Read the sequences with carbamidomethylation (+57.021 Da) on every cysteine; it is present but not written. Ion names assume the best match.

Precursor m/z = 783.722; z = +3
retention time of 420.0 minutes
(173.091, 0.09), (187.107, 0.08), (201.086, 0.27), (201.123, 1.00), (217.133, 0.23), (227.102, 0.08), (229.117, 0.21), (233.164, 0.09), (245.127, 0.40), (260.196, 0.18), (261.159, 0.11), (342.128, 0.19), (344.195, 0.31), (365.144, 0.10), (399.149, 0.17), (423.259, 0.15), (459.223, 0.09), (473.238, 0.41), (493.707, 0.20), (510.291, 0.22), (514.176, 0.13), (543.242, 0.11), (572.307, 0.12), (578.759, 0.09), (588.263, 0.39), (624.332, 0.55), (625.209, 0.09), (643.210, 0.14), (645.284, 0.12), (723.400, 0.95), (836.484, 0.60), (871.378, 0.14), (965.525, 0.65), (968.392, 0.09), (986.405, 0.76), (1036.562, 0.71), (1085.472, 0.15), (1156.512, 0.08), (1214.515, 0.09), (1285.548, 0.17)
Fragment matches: internal AE-CO at 173.09, internal AE at 201.09, a2 at 201.12, internal PF-CO at 217.13, internal PE at 227.10, b2 at 229.12, internal PF at 245.13, y2 at 260.20, internal PED at 342.13, internal PFV at 344.20, internal NSY at 365.14, internal EDGP at 399.15, y3 at 423.26, b4 at 473.24, y4 at 510.29, b5 at 572.31, internal PFVED at 588.26, y5 at 624.33, internal PFVEDG at 645.28, y6 at 723.40, y7 at 836.48, y8 at 965.53, y9 at 1036.56, b11 at 1214.52
Interpretation: DIPFVEDGPEDVAEIVNSYIK [99%]
Mods: none | Theoretical neutral mass: 2348.1424 Da | Measured neutral mass: 2348.144 Da | Stretches of unproven order: D1-I2, P3-F4, E6-D11, I20-K21

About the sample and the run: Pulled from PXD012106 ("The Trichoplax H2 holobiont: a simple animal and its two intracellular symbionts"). Sample origin: Trichoplax sp. H2. Sample details: material: whole animals. Digestion protease: trypsin. Acquired on Q Exactive with HCD.